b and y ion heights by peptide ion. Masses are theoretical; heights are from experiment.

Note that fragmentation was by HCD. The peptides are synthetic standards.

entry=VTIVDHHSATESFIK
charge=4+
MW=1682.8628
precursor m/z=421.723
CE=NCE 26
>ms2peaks
    147.113(69.0) (y1)
    201.123(45.0) (b2)
    204.136(5.0) (y3²⁺)
    247.652(9.0) (y4²⁺)
    260.197(61.0) (y2)
    297.156(4.0) (b8³⁺)
    314.207(4.0) (b3)
    401.714(8.0) (b7²⁺)
    407.265(31.0) (y3)
    445.230(20.0) (b8²⁺)
    480.749(20.0) (b9²⁺)
    494.297(100.0) (y4)
    510.261(4.0) (y9²⁺)
    528.939(9.0) (y14³⁺)
    531.272(14.0) (b10²⁺)
    578.791(32.0) (y10²⁺)
    595.794(11.0) (b11²⁺)
    623.340(33.0) (y5)
    636.304(26.0) (y11²⁺)
    639.310(11.0) (b12²⁺)
    685.839(97.0) (y12²⁺)
    724.388(23.0) (y6)
    742.381(12.0) (y13²⁺)
    795.425(5.0) (y7)
    802.421(4.0) (b7)
    882.457(18.0) (y8)
    1019.516(11.0) (y9)

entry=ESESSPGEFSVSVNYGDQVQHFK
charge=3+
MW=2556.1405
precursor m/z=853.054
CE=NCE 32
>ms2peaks
    147.113(16.0) (y1)
    217.082(53.0) (b2)
    294.181(34.0) (y2)
    346.124(14.0) (b3)
    479.741(8.0) (y8²⁺)
    559.299(27.0) (y4)
    561.272(9.0) (y9²⁺)
    618.294(23.0) (y10²⁺)
    658.367(26.0) (y5)
    667.828(8.0) (y11²⁺)
    711.344(15.0) (y12²⁺)
    760.878(7.0) (y13²⁺)
    786.426(34.0) (y6)
    877.928(9.0) (y15²⁺)
    901.453(21.0) (y7)
    958.474(87.0) (y8)
    970.961(5.0) (y17²⁺)
    1019.487(75.0) (y18²⁺)
    1063.003(7.0) (y19²⁺)
    1121.537(49.0) (y9)
    1235.580(100.0) (y10)
    1334.649(39.0) (y11)
    1421.681(74.0) (y12)
    1520.749(24.0) (y13)
    1607.781(22.0) (y14)
    1754.850(8.0) (y15)

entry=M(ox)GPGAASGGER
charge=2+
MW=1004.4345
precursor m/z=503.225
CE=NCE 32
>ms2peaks
    175.119(18.0) (y1)
    205.064(27.0) (b2)
    302.117(5.0) (b3)
    304.162(2.0) (y2)
    359.138(7.0) (b4)
    361.183(1.0) (y3)
    401.196(100.0) (y9²⁺)
    418.204(16.0) (y4)
    429.707(8.0) (y10²⁺)
    430.175(6.0) (b5)
    501.213(2.0) (b6)
    505.237(44.0) (y5)
    576.274(80.0) (y6)
    647.311(36.0) (y7)
    704.332(52.0) (y8)
    801.385(64.0) (y9)
    858.406(31.0) (y10)

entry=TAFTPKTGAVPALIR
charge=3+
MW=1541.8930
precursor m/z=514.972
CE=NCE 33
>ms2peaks
    173.092(18.0) (b2)
    175.119(8.0) (y1)
    285.192(47.0) (y5²⁺)
    288.203(3.0) (y2)
    320.160(5.0) (b3)
    401.287(12.0) (y3)
    421.208(3.0) (b4)
    472.324(24.0) (y4)
    513.327(5.0) (y10²⁺)
    561.853(21.0) (y11²⁺)
    569.377(100.0) (y5)
    612.377(6.0) (y12²⁺)
    668.445(4.0) (y6)
    685.911(3.0) (y13²⁺)
    739.482(2.0) (y7)
    796.504(10.0) (y8)
    804.425(2.0) (b8)
    875.462(20.0) (b9)
    897.552(18.0) (y9)
    974.531(3.0) (b10)
    1025.647(2.0) (y10)
    1122.699(3.0) (y11)

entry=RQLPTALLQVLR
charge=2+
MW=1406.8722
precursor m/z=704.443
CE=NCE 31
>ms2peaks
    175.119(100.0) (y1)
    285.167(15.0) (b2)
    288.203(8.0) (y2)
    387.271(2.0) (y3)
    390.740(21.0) (b7²⁺)
    398.251(18.0) (b3)
    447.282(30.0) (b8²⁺)
    505.821(7.0) (y9²⁺)
    511.311(19.0) (b9²⁺)
    560.846(18.0) (b10²⁺)
    617.388(3.0) (b11²⁺)
    628.414(4.0) (y5)
    667.389(19.0) (b6)
    741.498(8.0) (y6)
    780.473(47.0) (b7)
    812.535(8.0) (y7)
    893.557(33.0) (b8)
    913.583(7.0) (y8)
    1010.636(68.0) (y9)
    1021.615(43.0) (b9)
    1120.684(27.0) (b10)
    1123.720(33.0) (y10)
    1233.768(52.0) (b11)
    1251.778(68.0) (y11)

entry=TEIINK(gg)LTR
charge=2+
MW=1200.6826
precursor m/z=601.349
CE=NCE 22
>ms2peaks
    175.119(16.0) (y1)
    231.098(100.0) (b2)
    276.167(30.0) (y2)
    344.182(71.0) (b3)
    373.219(2.0) (y5²⁺)
    389.251(18.0) (y3)
    429.761(6.0) (y6²⁺)
    457.266(21.0) (b4)
    486.303(85.0) (y7²⁺)
    550.825(10.0) (y8²⁺)
    571.309(8.0) (b5)
    631.389(20.0) (y4)
    745.432(92.0) (y5)
    813.446(12.0) (b6)
    858.516(99.0) (y6)
    926.531(16.0) (b7)
    971.600(73.0) (y7)
    1027.578(9.0) (b8)
    1100.642(1.0) (y8)

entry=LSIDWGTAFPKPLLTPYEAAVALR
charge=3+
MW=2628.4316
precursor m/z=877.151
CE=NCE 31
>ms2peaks
    175.119(12.0) (y1)
    201.123(44.0) (b2)
    288.203(3.0) (y2)
    314.207(2.0) (b3)
    359.240(9.0) (y3)
    429.234(26.0) (b4)
    458.309(8.0) (y4)
    495.274(34.0) (y9²⁺)
    529.346(15.0) (y5)
    545.798(9.0) (y10²⁺)
    600.383(33.0) (y6)
    615.314(7.0) (b5)
    672.335(3.0) (b6)
    707.409(14.0) (y13²⁺)
    729.425(30.0) (y7)
    771.456(7.0) (y14²⁺)
    773.383(3.0) (b7)
    819.983(21.0) (y15²⁺)
    844.420(3.0) (b8)
    892.489(18.0) (y8)
    893.517(18.0) (y16²⁺)
    929.035(4.0) (y17²⁺)
    979.559(7.0) (y18²⁺)
    989.541(100.0) (y9)
    1008.070(31.0) (y19²⁺)
    1090.589(29.0) (y10)
    1101.109(16.0) (y20²⁺)
    1158.623(20.0) (y21²⁺)
    1203.673(13.0) (y11)
    1215.165(5.0) (y22²⁺)
    1258.681(5.0) (y23²⁺)
    1316.757(4.0) (y12)
    1413.810(45.0) (y13)
    1541.905(4.0) (y14)
    1638.958(16.0) (y15)
    1786.026(1.0) (y16)

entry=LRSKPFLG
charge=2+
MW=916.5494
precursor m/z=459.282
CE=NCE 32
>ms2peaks
    189.123(57.0) (y2)
    243.163(5.0) (b4²⁺)
    270.192(15.0) (b2)
    291.690(30.0) (b5²⁺)
    357.224(8.0) (b3)
    365.224(89.0) (b6²⁺)
    421.766(97.0) (b7²⁺)
    433.245(17.0) (y4)
    485.319(100.0) (b4)
    561.340(5.0) (y5)
    582.372(12.0) (b5)
    648.372(7.0) (y6)
    729.441(94.0) (b6)

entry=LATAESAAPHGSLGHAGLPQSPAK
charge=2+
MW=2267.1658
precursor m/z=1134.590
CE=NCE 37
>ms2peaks
    147.113(18.0) (y1)
    185.128(15.0) (b2)
    218.150(9.0) (y2)
    286.176(17.0) (b3)
    315.203(74.0) (y3)
    357.213(5.0) (b4)
    402.235(48.0) (y4)
    486.256(6.0) (b5)
    530.293(4.0) (y5)
    573.288(4.0) (b6)
    627.346(100.0) (y6)
    644.325(8.0) (b7)
    660.357(3.0) (y14²⁺)
    715.362(6.0) (b8)
    728.886(7.0) (y15²⁺)
    740.430(6.0) (y7)
    764.879(3.0) (b17²⁺)
    777.413(11.0) (y16²⁺)
    797.452(18.0) (y8)
    812.931(3.0) (y17²⁺)
    821.421(3.0) (b18²⁺)
    868.489(18.0) (y9)
    891.966(4.0) (y19²⁺)
    933.977(3.0) (b20²⁺)
    949.474(5.0) (b10)
    1005.548(10.0) (y10)
    1006.495(7.0) (b11)
    1062.569(14.0) (y11)
    1093.527(5.0) (b12)
    1175.653(4.0) (y12)
    1206.611(8.0) (b13)
    1262.685(6.0) (y13)
    1263.633(6.0) (b14)
    1319.707(16.0) (y14)
    1400.692(5.0) (b15)
    1456.766(7.0) (y15)
    1471.729(6.0) (b16)
    1528.750(10.0) (b17)
    1553.818(25.0) (y16)
    1624.855(5.0) (y17)
    1641.834(7.0) (b18)
    1782.925(3.0) (y19)

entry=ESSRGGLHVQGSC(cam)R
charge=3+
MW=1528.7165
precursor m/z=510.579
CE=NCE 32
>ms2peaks
    175.119(6.0) (y1)
    304.134(3.0) (y5²⁺)
    335.150(1.0) (y2)
    353.669(5.0) (y6²⁺)
    412.704(96.0) (b8²⁺)
    422.198(15.0) (y7²⁺)
    460.215(2.0) (b4)
    462.238(21.0) (b9²⁺)
    479.203(57.0) (y4)
    507.251(2.0) (y9²⁺)
    526.268(12.0) (b10²⁺)
    535.762(7.0) (y10²⁺)
    554.778(3.0) (b11²⁺)
    574.258(3.0) (b6)
    598.294(2.0) (b12²⁺)
    607.262(100.0) (y5)
    657.328(4.0) (y12²⁺)
    678.310(1.0) (b13²⁺)
    687.342(54.0) (b7)
    700.844(4.0) (y13²⁺)
    706.330(55.0) (y6)
    824.401(30.0) (b8)
    843.389(2.0) (y7)
    923.469(4.0) (b9)